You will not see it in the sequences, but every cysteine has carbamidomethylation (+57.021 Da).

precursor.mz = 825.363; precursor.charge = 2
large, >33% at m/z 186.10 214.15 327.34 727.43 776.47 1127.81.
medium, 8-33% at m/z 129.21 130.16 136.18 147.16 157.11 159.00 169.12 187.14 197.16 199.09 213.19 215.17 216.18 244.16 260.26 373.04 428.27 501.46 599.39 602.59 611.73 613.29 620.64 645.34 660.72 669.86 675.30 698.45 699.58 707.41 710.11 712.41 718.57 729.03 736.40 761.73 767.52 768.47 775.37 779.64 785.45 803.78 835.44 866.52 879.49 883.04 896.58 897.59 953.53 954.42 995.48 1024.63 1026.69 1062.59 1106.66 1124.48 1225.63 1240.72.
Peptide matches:
- NVLTEES[Phospho]VVRES[Phospho]K | 99%
Organism: Homo sapiens | Measured neutral mass: 1648.711 Da | Residues whose order the peaks leave open: N1-V2, E5-V8, R10-S12
Fragment assignments: 186.10 [a2+], 214.15 [b2+], 776.47 [p-H3PO4++], 327.34 [b3+], 953.53 [b9-H3PO4+], 1225.63 [y10-H3PO4+], 501.46 [y4-H3PO4+], 129.21 [y1-H2O+], 698.45 [y5+], 428.27 [b4+], 197.16 [b2-NH3+], 995.48 [y8-H3PO4+], 866.52 [y7-H3PO4+], 954.42 [b9-H3PO4+ isotope], 147.16 [y1+], 835.44 [b7-H2O+], 599.39 [y4+], 1124.48 [y9-H3PO4+]

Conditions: Derived from Homo sapiens. The sample: material: formalin-fixed paraffin-embedded brain tissue; clinical group: glioblastoma multiforme. The data come from Orbitrap Fusion Lumos. Fragment tolerance: 0.5 m/z.